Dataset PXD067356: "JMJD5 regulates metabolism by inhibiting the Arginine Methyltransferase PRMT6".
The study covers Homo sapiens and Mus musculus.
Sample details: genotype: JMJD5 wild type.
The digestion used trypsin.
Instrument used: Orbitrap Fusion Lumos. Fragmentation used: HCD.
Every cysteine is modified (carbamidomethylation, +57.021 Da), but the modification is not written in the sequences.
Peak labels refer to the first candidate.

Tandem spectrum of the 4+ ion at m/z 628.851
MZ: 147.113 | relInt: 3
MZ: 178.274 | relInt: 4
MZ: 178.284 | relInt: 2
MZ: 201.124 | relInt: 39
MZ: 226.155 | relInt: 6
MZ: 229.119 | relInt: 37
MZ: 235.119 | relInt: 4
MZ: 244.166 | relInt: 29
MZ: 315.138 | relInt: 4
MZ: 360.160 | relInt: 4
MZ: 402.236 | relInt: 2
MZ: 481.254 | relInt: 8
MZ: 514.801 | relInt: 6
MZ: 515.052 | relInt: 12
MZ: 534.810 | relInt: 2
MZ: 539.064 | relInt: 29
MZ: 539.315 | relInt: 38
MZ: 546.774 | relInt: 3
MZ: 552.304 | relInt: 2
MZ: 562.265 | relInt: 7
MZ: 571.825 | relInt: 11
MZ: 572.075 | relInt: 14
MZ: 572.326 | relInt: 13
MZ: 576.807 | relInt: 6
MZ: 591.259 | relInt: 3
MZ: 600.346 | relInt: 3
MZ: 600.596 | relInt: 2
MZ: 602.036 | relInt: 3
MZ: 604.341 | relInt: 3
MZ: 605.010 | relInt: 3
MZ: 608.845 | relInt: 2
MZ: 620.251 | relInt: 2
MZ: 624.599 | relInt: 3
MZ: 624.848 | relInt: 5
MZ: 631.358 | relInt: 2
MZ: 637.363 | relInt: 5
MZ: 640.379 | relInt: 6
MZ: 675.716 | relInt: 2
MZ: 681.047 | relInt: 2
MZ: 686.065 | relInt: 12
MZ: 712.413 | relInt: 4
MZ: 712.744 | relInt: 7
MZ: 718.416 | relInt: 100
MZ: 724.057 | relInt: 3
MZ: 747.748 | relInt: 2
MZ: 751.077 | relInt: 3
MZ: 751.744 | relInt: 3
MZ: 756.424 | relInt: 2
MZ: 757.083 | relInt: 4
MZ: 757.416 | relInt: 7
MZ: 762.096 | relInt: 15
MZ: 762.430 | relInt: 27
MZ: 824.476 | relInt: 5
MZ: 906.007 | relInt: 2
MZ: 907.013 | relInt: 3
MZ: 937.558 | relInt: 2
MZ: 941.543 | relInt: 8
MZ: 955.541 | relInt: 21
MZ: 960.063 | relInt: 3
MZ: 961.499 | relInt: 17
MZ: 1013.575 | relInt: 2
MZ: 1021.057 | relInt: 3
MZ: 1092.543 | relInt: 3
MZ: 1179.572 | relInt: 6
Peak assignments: 147.113 y1 +K; 244.166 y2 +P; 824.476 y7; 937.558 y8 +L; 602.036 y17+++; 960.063 y18++ +D; 640.379 y18+++; 686.065 y19+++ +H; 718.416 y20+++ +P; 539.064 y20++++; 762.096 y21+++ +M; 571.825 y21++++; 229.119 b2 +DL; 360.160 b3 +M; 724.057 b20+++; 757.083 b21+++ +V; 226.155 y2-H2O; 201.124 a2; 624.599 parent-NH3++++; 235.119 internal PH; 539.315 y20++++ isotope; 572.075 y21++++ isotope; 572.326 y21++++ 2nd isotope; 624.848 parent-NH3++++ isotope; 757.416 b21+++ isotope; 762.430 y21+++ isotope
Proposed peptide: DLMPHDLARAALTGLLHRTSVPK (prob. 90%)
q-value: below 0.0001
Taxon: Homo sapiens
Precursor neutral mass: 2511.375 Da
Order taken from the database: D1-L2, L7-L15, H17-S20